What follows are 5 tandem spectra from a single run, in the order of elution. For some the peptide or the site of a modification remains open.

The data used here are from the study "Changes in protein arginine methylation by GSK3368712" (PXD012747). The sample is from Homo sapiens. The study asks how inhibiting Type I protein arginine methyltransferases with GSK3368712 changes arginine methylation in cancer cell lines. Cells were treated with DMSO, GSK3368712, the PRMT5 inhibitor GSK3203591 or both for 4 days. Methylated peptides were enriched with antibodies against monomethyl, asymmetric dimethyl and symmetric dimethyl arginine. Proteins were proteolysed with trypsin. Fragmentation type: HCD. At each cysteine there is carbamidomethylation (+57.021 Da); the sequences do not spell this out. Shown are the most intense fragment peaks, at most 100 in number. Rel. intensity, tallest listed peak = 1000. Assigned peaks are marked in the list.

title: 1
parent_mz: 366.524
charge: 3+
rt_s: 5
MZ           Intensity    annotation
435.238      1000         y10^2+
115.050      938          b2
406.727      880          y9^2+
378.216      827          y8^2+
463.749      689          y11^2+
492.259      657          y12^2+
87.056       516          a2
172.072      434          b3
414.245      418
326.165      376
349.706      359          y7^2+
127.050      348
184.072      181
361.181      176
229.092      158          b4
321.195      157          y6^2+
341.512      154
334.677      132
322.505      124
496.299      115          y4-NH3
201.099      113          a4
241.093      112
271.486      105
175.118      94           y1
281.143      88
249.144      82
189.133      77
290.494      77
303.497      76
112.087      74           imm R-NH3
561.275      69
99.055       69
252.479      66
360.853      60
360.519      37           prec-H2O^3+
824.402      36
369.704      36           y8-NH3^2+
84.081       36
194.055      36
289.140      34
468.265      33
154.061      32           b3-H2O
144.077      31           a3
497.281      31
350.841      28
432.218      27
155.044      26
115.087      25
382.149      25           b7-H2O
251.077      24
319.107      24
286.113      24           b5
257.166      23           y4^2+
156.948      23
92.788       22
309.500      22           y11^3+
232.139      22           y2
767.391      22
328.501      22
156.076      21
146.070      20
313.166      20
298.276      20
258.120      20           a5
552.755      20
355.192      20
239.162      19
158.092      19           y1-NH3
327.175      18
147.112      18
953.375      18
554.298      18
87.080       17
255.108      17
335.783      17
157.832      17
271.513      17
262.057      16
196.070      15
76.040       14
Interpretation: GGGGGGGGGAPR[Dimethyl]GR
Confidence: fairly high
Alternative assignments: none in contention
Mods: dimethylation on R12
Theoretical neutral mass: 1096.5486 Da
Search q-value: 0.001
From protein: Serine/arginine-rich splicing factor 1 (SRSF1, Q07955)

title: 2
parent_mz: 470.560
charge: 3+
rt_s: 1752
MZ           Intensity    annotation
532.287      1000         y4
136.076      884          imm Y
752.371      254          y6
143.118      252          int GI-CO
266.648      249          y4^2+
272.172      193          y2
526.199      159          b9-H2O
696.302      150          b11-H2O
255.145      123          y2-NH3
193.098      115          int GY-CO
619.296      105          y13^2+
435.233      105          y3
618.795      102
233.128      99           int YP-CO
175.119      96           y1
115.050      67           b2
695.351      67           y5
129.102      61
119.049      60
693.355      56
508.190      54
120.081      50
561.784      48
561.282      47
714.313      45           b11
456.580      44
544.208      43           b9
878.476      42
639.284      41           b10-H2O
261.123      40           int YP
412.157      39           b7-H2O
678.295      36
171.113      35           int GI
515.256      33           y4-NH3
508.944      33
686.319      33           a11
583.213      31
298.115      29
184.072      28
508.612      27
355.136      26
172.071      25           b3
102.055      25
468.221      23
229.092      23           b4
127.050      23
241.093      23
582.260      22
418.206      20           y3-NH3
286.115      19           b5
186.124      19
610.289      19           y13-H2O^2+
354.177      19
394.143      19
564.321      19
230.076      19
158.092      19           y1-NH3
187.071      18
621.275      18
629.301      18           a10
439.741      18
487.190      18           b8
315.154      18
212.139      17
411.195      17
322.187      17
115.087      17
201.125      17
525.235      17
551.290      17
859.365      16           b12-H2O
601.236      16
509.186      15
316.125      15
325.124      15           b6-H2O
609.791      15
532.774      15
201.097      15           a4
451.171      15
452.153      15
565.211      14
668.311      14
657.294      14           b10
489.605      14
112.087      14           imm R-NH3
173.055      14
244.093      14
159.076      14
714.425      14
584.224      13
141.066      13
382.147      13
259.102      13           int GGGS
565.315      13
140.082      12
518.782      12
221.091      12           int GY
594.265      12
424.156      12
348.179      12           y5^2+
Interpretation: GGGGGGSGGIGYPYPR picked at isotope +1
Confidence: high
Alternative assignments: none in contention
Mods: none
Theoretical neutral mass: 1407.6531 Da
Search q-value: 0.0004
From protein: Heterogeneous nuclear ribonucleoprotein U (HNRNPU, Q00839)

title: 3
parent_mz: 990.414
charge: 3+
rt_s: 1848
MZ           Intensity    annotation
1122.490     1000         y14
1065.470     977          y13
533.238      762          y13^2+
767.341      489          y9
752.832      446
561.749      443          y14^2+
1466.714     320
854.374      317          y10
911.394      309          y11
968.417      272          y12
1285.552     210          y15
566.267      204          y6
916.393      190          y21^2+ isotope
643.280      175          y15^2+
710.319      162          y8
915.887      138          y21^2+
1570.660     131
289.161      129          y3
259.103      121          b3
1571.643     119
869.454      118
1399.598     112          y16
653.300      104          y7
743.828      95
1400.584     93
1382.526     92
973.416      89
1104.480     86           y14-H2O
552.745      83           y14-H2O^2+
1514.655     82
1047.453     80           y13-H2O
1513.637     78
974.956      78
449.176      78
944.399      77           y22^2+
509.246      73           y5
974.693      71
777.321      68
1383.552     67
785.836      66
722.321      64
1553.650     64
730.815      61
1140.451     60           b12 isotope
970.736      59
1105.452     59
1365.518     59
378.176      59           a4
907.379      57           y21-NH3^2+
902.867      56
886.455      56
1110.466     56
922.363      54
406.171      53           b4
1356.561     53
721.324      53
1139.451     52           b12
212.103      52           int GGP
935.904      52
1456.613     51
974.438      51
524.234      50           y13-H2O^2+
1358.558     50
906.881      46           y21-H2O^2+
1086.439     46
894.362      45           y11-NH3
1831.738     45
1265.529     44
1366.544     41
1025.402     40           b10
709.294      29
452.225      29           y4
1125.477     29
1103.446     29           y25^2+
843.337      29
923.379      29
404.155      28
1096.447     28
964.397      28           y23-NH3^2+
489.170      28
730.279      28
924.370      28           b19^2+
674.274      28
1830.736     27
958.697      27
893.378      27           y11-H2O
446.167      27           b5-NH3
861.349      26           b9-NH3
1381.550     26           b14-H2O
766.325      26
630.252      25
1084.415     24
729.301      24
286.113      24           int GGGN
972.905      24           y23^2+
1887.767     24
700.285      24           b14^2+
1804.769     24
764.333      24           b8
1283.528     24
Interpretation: SGNFGGSR[Deamidated]NM[Oxidation]GGPYGGGNYGPGGSGGSGGYGGR
Confidence: fairly high
Alternative assignments: none in contention
Mods: citrullination on R8 and oxidation on M10
Theoretical neutral mass: 2968.2179 Da
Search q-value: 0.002
From protein: Heterogeneous nuclear ribonucleoproteins A2/B1 (HNRNPA2B1, P22626)

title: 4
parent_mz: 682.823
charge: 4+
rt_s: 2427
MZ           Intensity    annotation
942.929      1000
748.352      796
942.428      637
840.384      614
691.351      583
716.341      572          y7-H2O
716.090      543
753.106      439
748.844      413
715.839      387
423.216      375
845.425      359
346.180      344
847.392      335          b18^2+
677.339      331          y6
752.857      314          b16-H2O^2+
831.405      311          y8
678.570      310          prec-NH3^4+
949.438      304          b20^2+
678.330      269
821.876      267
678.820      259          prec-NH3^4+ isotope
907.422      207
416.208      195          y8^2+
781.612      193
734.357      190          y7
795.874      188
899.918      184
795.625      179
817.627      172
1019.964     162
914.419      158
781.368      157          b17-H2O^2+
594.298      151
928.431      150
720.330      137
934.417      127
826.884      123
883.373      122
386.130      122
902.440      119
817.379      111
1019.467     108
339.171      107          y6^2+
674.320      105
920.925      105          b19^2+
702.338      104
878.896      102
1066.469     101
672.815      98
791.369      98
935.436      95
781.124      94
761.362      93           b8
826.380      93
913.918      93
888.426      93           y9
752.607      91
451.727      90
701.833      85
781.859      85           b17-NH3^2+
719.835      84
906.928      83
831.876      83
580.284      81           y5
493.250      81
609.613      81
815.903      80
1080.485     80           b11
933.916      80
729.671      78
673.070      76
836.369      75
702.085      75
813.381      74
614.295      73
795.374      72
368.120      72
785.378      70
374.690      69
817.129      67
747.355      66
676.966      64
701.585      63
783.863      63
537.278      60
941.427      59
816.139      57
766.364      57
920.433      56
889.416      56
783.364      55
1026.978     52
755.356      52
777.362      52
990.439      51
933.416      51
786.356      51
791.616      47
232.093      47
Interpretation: SGR[Dimethyl]GGNFGFGDSR[Dimethyl]GGGGNFGPGPGSNFR
Confidence: very low
Alternative assignments: none in contention

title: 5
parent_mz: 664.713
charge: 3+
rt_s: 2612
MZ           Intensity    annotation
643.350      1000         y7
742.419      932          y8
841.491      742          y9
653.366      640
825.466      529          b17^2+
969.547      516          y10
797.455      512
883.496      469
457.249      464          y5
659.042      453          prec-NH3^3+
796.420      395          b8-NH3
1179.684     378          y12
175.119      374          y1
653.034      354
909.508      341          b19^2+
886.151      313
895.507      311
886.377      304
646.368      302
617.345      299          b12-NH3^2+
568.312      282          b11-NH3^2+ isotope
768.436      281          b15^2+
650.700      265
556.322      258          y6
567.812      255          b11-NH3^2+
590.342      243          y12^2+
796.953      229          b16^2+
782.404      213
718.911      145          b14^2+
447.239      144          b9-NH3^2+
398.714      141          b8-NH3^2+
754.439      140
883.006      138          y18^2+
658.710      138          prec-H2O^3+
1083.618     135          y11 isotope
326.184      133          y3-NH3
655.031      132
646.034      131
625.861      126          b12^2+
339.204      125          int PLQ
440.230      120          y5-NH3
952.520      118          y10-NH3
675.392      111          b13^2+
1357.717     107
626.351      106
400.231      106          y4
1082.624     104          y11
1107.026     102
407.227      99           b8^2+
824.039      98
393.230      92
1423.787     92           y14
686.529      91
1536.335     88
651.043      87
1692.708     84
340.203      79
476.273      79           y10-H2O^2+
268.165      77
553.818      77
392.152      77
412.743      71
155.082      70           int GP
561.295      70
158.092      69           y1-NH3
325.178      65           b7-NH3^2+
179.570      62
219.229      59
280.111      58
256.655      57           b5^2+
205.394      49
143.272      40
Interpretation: GR[Methyl]GGR[Methyl]GPFPLQVVSVGGPAR
Confidence: fairly high
Alternative assignments: none in contention
Mods: methylation on R2 and methylation on R5
Theoretical neutral mass: 1991.1177 Da
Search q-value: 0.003
From protein: Constitutive coactivator of PPAR-gamma-like protein 1 (FAM120A, Q9NZB2)